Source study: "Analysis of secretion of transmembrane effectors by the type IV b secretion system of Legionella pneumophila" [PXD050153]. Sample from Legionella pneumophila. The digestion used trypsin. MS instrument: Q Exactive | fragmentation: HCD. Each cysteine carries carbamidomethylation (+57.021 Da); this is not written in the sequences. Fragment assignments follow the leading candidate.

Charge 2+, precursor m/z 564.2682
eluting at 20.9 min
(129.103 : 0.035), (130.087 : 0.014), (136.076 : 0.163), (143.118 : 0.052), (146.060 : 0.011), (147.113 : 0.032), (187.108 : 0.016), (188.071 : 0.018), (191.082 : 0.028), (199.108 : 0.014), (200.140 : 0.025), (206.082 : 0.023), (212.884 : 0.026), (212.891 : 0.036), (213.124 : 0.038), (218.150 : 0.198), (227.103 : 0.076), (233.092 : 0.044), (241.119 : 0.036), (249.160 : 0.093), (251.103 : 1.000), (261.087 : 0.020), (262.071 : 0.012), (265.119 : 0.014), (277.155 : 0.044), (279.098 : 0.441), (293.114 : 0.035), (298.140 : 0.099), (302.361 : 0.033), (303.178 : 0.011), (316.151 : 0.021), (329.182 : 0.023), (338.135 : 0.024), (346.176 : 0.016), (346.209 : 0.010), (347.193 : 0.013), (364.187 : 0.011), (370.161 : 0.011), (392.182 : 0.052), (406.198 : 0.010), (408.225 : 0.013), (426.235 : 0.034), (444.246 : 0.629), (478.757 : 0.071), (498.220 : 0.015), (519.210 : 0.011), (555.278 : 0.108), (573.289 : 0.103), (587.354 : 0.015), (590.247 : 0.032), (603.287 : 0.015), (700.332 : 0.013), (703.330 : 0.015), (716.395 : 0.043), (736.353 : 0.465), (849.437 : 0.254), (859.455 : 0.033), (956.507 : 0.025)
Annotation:
m/z 129.103: y1-H2O
m/z 130.087: y1-NH3
m/z 136.076: imm Y
m/z 147.113: y1
m/z 199.108: EP-CO internal
m/z 200.140: y2-H2O
m/z 218.150: y2
m/z 227.103: EP internal
m/z 249.160: YI-CO internal
m/z 251.103: a2
m/z 261.087: b2-H2O
m/z 265.119: YE-CO internal
m/z 277.155: YI internal
m/z 279.098: b2
m/z 293.114: YE internal
m/z 298.140: PEA internal
m/z 329.182: y3-H2O
m/z 347.193: y3
m/z 364.187: a3
m/z 392.182: b3
m/z 406.198: IYE internal
m/z 426.235: y4-H2O
m/z 444.246: y4
m/z 519.210: YEPE internal
m/z 555.278: y5-H2O
m/z 573.289: y5
m/z 736.353: y6
m/z 849.437: y7
Proposed peptide: DYIYEPEAK
Match confidence: confident, 99%
Monoisotopic mass: 1126.5183 Da; Precursor error: +3.2 ppm; Matched intensity: 84%; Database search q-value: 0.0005; From protein: ATP synthase gamma chain (atpG, Q5ZRA0); Residues: 206-214; Organism: Legionella pneumophila; Peptide ends: one end was not made by the enzyme